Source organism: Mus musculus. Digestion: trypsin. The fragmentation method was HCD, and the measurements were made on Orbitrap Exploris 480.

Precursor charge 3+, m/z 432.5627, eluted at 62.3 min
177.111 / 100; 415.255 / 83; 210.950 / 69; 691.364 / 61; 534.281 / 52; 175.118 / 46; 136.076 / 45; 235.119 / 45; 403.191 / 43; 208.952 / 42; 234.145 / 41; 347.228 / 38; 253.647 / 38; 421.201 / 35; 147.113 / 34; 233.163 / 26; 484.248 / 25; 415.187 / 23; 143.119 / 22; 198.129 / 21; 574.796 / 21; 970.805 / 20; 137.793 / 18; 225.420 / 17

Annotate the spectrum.
ion	m/z
y1	147.11
y2	234.15
b2	235.12
y3	347.23
b3-H2O	403.19
b3	421.20
b4	534.28
y7	691.36

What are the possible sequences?
HPWIAGDTALSK
Match confidence: 99%

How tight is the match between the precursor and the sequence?
From the calculated m/z, 432.5629, an error of -0.6 ppm follows.

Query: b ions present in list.
b2, b3 and b4.

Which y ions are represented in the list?
y1, y2, y3 and y7.